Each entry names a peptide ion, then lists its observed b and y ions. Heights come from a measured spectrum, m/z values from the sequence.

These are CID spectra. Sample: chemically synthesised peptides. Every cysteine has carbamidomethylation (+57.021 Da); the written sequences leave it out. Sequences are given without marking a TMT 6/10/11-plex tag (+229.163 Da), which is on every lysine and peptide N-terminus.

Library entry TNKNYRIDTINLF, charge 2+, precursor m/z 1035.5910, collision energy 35
618.367; 90 (b6²⁺) / 674.909; 30 (b7²⁺) / 732.422; 999 (b8²⁺) / 782.946; 50 (b9²⁺) / 802.519; 20 (b3)
813.464; 20 (y11²⁺) / 839.488; 130 (b10²⁺) / 870.486; 10 (y12²⁺) / 896.510; 619 (b11²⁺) / 916.562; 40 (b4)
953.052; 330 (b12²⁺) / 991.557; 40 (y8) / 1079.625; 20 (b5) / 1154.620; 20 (y9) / 1235.726; 20 (b6)
1268.663; 10 (y10) / 1463.837; 20 (b8) / 1677.969; 10 (b10)

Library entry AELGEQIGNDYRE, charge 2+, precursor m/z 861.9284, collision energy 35
301.207; 112 (b1) / 304.162; 25 (y2) / 377.162; 25 (y6²⁺) / 430.250; 375 (b2) / 433.704; 37 (y7²⁺)
467.225; 724 (y3) / 543.334; 212 (b3) / 562.254; 25 (y9²⁺) / 582.252; 37 (y4) / 590.765; 25 (y10²⁺)
600.355; 125 (b4) / 647.307; 12 (y11²⁺) / 696.295; 25 (y5) / 711.828; 62 (y12²⁺) / 729.398; 475 (b5)
753.316; 162 (y6) / 788.402; 250 (b12²⁺) / 970.541; 187 (b7) / 994.459; 75 (y8) / 1027.562; 37 (b8)
1123.501; 62 (y9) / 1141.605; 50 (b9) / 1180.523; 175 (y10) / 1256.632; 999 (b10) / 1293.607; 87 (y11)
1419.695; 25 (b11) / 1422.650; 75 (y12)

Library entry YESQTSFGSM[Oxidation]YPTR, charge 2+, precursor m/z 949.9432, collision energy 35
276.167; 22 (y2) / 373.219; 289 (y3) / 393.234; 377 (b1) / 487.724; 22 (y8²⁺) / 522.276; 999 (b2)
536.283; 344 (y4) / 581.763; 89 (y10²⁺) / 609.308; 278 (b3) / 645.793; 44 (y11²⁺) / 683.318; 78 (y5)
689.309; 89 (y12²⁺) / 737.367; 488 (b4) / 770.350; 122 (y6) / 827.372; 477 (y7) / 838.414; 588 (b5)
925.446; 621 (b6) / 974.440; 233 (y8) / 1061.472; 500 (y9) / 1072.515; 389 (b7) / 1129.536; 189 (b8)
1162.520; 311 (y10) / 1216.568; 289 (b9) / 1290.578; 233 (y11) / 1363.604; 289 (b10) / 1377.610; 855 (y12)
1506.653; 522 (y13) / 1526.667; 522 (b11) / 1623.720; 11 (b12) / 1724.768; 200 (b13)